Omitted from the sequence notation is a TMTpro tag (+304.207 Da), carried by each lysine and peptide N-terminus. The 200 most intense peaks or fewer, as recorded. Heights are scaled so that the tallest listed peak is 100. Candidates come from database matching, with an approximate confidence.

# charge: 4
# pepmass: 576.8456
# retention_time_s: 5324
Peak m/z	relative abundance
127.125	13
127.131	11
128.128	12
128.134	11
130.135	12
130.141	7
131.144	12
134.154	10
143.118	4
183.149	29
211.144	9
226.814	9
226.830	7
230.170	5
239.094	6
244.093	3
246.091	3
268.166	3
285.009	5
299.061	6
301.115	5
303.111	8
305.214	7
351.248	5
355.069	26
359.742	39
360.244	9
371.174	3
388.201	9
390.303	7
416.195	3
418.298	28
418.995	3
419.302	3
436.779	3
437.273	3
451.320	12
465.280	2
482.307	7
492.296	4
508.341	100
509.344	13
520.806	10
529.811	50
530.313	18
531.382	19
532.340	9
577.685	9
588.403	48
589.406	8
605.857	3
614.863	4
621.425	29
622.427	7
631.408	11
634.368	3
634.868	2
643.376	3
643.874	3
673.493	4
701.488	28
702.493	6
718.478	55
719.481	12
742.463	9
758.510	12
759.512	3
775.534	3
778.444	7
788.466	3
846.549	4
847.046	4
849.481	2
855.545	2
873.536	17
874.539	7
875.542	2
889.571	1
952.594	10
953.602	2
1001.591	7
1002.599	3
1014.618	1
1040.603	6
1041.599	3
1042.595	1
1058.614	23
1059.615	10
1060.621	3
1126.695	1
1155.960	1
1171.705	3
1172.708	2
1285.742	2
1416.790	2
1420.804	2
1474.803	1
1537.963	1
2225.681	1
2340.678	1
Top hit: ILGLGDQGIGGMGIPIGK
Reliability: confident
Mods: only the fixed ones
Formula: C91[13C]14H180N22[15N]4O28S
Calculated monoisotopic mass: 2303.3532 Da
Intensity explained: 70%
Cleavages seen: 15 of 17
Species: Bdellovibrio bacteriovorus
Order not shown by the fragments: G13-I14
Assigned peaks:
- tag reporter, 127.125
- tag reporter, 127.131
- tag reporter, 128.128
- tag reporter, 128.134
- tag reporter, 130.135
- tag reporter, 130.141
- tag reporter, 131.144
- tag reporter, 134.154
- int. IP-CO, 183.149
- int. IP, 211.144
- int. DQ, 244.093
- int. GGM, 246.091
- int. GIP, 268.166
- int. GDQ, 301.115
- int. GGMG, 303.111
- intact tag, 305.214
- y4 2+, 359.742
- y4 2+ 13C, 360.244
- a1, 390.303
- b1, 418.298
- b1 13C, 419.302
- y1, 451.320
- y2, 508.341
- y2 13C, 509.344
- b2, 531.382
- b3, 588.403
- b3 13C, 589.406
- y3, 621.425
- y3 13C, 622.427
- a4, 673.493
- b4, 701.488
- b4 13C, 702.493
- y4, 718.478
- y4 13C, 719.481
- b5, 758.510
- b5 13C, 759.512
- b6, 873.536
- b6 13C, 874.539
- b6 13C2, 875.542
- b7, 1001.591
- b7 13C, 1002.599
- b8-H2O, 1040.603
- b8-H2O 13C, 1041.599
- b8-H2O 13C2, 1042.595
- b8, 1058.614
- b8 13C, 1059.615
- b8 13C2, 1060.621
- b9, 1171.705
- b9 13C, 1172.708
- b11, 1285.742
- b12, 1416.790

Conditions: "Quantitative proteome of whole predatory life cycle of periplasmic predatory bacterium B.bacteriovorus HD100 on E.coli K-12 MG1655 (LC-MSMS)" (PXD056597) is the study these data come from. organism=Bdellovibrio bacteriovorus HD100. The sample: strain: HD100 and K-12 MG1655; material: cell pellet; genotype: wild type; medium: Ca/HEPES buffer. Proteins were proteolysed with trypsin. The mass spectrometer used for acquisition was Orbitrap Fusion Lumos.